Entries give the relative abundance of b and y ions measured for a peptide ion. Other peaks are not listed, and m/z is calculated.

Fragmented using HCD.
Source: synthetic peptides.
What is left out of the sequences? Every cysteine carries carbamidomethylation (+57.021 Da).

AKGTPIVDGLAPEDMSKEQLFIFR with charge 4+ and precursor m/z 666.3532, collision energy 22
175.1190   1 [y1+] | 200.1394   1 [b2+] | 228.1343   1 [b5++] | 284.6763   1 [b6++] | 291.6736   1 [y4++]
322.1874   1 [y2+] | 334.2105   3 [b7++] | 348.2156   1 [y5++] | 358.2085   3 [b4+] | 391.7240   2 [b8++]
412.2449   1 [y6++] | 420.2347   5 [b9++] | 435.2714   1 [y3+] | 455.2613   1 [b5+] | 476.7767   13 [b10++]
512.2953   23 [b11++] | 540.8137   1 [y8++] | 547.2765   100 [y13+++] | 560.8217   1 [b12++] | 568.3453   9 [b6+]
570.9555   18 [y14+++] | 570.9625   18 [b17+++] | 582.3398   3 [y4+] | 584.3297   1 [y9++] | 608.6502   1 [y15+++]
625.3430   1 [b13++] | 627.6573   1 [y16+++] | 649.8499   2 [y10++] | 656.6630   1 [b19+++] | 665.9996   1 [y17+++]
667.4138   3 [b7+] | 682.8564   1 [b14++] | 695.4239   1 [y5+] | 699.0225   1 [y18+++] | 707.3634   4 [y11++]
769.0681   1 [y20+++] | 771.8847   3 [y12++] | 782.4407   2 [b8+] | 820.4111   86 [y13++] | 823.4825   1 [y6+]
839.4622   8 [b9+] | 855.9296   14 [y14++] | 855.9402   14 [b17++] | 912.4717   2 [y15++] | 940.9824   3 [y16++]
952.5462   9 [b10+] | 984.4908   1 [b19++] | 998.4958   6 [y17++] | 1023.5833   14 [b11+] | 1041.0328   1 [b20++]
1048.0300   1 [y18++]

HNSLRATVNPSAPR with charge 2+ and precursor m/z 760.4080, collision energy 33
175.1190   100 [y1+] | 252.1091   85 [b2+] | 272.1717   39 [y2+] | 497.2649   48 [b9++] | 527.2936   38 [y5+]
589.3073   27 [b11++] | 634.8571   26 [y12++] | 691.8786   29 [y13++] | 841.4526   44 [y8+] | 912.4897   46 [y9+]
993.5225   38 [b9+] | 1248.6444   60 [b12+]

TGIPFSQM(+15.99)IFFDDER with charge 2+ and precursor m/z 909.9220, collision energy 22
159.0764   1 [b2+] | 175.1190   1 [y1+] | 272.1605   3 [b3+] | 304.1616   3 [y2+] | 369.2133   1 [b4+]
419.1885   2 [y3+] | 516.2817   2 [b5+] | 534.2155   2 [y4+] | 603.3137   1 [b6+] | 652.2848   1 [y10++]
681.2839   3 [y5+] | 731.3723   1 [b7+] | 774.3454   100 [y12++] | 828.3522   5 [y6+] | 830.8875   4 [y13++]
878.4077   3 [b8+] | 941.4363   2 [y7+] | 991.4918   2 [b9+] | 1088.4717   1 [y8+] | 1138.5602   1 [b10+]
1216.5303   1 [y9+] | 1285.6285   1 [b11+] | 1303.5624   3 [y10+] | 1400.6555   1 [b12+] | 1450.6307   1 [y11+]
1515.6825   1 [b13+] | 1547.6835   3 [y12+]

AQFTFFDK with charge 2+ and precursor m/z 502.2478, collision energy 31
147.1128   12 [y1+] | 200.1030   66 [b2+] | 262.1397   26 [y2+] | 329.1658   2 [y5++] | 347.1714   3 [b3+]
402.7000   1 [y6++] | 409.2082   38 [y3+] | 448.2191   1 [b4+] | 466.7292   1 [y7++] | 556.2766   28 [y4+]
657.3243   33 [y5+] | 742.3559   1 [b6+] | 804.3926   100 [y6+] | 932.4512   1 [y7+]

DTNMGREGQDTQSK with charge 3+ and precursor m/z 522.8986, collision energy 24
147.1128   1 [y1+] | 217.0819   16 [b2+] | 234.1448   1 [y2+] | 331.1248   10 [b3+] | 362.2034   1 [y3+]
431.1796   1 [b8++] | 462.1653   3 [b4+] | 463.2511   4 [y4+] | 495.2089   1 [b9++] | 524.7545   3 [y9++]
553.2653   63 [y10++] | 578.2780   7 [y5+] | 618.7855   41 [y11++] | 675.8069   100 [y12++] | 706.3366   2 [y6+]
726.3308   1 [y13++] | 763.3581   1 [y7+] | 861.3519   1 [b8+] | 892.4007   1 [y8+]

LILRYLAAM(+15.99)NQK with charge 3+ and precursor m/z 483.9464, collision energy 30
147.1128   13 [y1+] | 227.1754   20 [b2+] | 275.1714   2 [y2+] | 389.2143   7 [y3+] | 536.2497   9 [y4+]
607.2868   13 [y5+] | 612.3319   100 [y10++] | 659.4239   12 [b5+] | 668.8739   34 [y11++] | 678.3239   17 [y6+]
772.5080   5 [b6+] | 843.5451   3 [b7+]

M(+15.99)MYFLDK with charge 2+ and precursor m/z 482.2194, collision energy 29
147.1128   48 [y1+] | 262.1397   70 [y2+] | 279.0832   26 [b2+] | 343.1814   3 [y5++] | 375.2238   53 [y3+]
442.1465   22 [b3+] | 522.2922   78 [y4+] | 589.2149   4 [b4+] | 685.3555   100 [y5+] | 816.3961   34 [y6+]